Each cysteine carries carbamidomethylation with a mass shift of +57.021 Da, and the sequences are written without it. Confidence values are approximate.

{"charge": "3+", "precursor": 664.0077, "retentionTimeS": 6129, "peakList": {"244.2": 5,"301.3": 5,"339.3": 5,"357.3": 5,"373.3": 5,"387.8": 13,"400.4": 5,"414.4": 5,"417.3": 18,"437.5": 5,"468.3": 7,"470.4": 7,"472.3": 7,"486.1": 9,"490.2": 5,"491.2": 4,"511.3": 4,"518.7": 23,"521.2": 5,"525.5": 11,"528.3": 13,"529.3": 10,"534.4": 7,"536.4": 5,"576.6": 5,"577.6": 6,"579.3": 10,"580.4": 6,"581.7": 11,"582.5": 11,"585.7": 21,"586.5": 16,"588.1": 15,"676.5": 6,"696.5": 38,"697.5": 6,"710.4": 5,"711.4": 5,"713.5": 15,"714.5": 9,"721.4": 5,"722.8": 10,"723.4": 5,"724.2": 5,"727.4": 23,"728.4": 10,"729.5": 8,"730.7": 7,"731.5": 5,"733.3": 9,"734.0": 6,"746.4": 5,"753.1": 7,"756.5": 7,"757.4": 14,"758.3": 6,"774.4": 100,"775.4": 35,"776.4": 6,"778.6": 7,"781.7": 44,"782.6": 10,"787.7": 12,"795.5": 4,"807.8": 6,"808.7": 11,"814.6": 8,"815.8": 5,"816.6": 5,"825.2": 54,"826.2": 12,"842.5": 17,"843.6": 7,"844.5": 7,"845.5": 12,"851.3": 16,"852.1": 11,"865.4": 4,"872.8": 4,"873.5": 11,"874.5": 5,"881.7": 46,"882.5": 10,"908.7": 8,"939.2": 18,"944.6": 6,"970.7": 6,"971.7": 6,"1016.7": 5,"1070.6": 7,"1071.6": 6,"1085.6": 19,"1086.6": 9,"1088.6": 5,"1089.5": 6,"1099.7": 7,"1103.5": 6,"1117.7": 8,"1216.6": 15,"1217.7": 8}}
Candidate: KIDLSGISSDTVIDEQNR
P(correct): 99%
Mods: none
Elemental formula: C82H140N24O33
Calculated mass: 1989.0015 Da
Precursor mass error: -0.1 ppm
Intensity explained: 34%
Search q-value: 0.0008
Protein: Lipoprotein (Bd3719, Q6MH42)
Species: Bdellovibrio bacteriovorus
Peak assignments:
| m/z | ion |
|---|---|
| 357.3 | b3 |
| 387.8 | y6++ |
| 417.3 | y3 |
| 470.4 | b4 |
| 528.3 | y4-H2O |
| 722.8 | b14++ |
| 727.4 | b7 |
| 728.4 | b7 M+1 |
| 757.4 | y6-NH3 |
| 758.3 | y6-NH3 M+1 |
| 774.4 | y6 |
| 775.4 | y6 M+1 |
| 787.7 | b15++ |
| 808.7 | y15-H2O++ |
| 814.6 | b8 |
| 842.5 | b16-H2O++ |
| 851.3 | b16++ |
| 873.5 | y7 |
| 874.5 | y7 M+1 |
| 1016.7 | b10 |
| 1089.5 | y9 |
| 1117.7 | b11 |
| 1216.6 | b12 |
| 1217.7 | b12 M+1 |

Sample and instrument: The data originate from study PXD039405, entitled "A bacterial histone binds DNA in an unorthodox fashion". Sample conditions: organism: Bdellovibrio bacteriovorus; material: cells; extract: sucrose gradient top fraction (soluble cytosolic proteins); method: LTQ Orbitrap Velos, CID, 120 min stepped gradient. Enzymatic digestion was performed using trypsin. For these spectra the fragmentation method was CID. Fragment masses are of low resolution, good to about 0.5 m/z.